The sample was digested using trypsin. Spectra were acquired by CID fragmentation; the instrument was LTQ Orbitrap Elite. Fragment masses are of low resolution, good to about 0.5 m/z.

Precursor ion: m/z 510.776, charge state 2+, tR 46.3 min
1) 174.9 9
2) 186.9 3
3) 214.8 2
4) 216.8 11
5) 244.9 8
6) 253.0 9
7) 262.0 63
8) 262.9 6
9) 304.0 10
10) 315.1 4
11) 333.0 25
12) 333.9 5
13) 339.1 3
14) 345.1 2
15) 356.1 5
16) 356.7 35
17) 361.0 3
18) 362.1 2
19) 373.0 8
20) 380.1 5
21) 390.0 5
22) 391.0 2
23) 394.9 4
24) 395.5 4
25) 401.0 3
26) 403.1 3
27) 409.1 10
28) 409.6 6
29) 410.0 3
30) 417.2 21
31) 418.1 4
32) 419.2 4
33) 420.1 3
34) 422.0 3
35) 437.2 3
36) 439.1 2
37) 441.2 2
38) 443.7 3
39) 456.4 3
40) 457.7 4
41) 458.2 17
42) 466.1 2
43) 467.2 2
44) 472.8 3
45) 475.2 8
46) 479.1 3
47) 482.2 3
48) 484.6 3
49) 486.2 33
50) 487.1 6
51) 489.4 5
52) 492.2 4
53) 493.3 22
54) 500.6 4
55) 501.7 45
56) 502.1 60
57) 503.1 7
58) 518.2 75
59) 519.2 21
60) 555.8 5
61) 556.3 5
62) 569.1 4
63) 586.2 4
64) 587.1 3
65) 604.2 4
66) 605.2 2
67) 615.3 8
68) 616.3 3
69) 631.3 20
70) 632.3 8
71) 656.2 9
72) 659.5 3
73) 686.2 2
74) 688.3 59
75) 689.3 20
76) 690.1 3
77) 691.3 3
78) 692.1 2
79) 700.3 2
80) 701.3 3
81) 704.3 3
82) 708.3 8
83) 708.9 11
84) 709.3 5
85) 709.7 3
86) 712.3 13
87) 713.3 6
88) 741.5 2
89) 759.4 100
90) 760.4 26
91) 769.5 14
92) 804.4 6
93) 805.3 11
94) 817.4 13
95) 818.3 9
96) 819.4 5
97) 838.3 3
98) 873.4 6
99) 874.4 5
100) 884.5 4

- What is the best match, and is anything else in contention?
  #1 FNAGLTLER	99%

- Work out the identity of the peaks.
  174.9 (y1); 304.0 (y2); 417.2 (y3); 518.2 (y4); 631.3 (y5); 688.3 (y6); 759.4 (y7); 873.4 (y8); 262.0 (b2); 333.0 (b3); 604.2 (b6); 315.1 (b3-H2O); 373.0 (b4-NH3); 486.2 (b5-NH3); 586.2 (b6-H2O); 700.3 (b7-NH3); 475.2 (a5); 502.1 (precursor-H2O++); 418.1 (y3 isotope); 487.1 (b5-NH3 isotope); 519.2 (y4 isotope); 632.3 (y5 isotope); 689.3 (y6 isotope); 760.4 (y7 isotope); 874.4 (y8 isotope)

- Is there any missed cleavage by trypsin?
  None.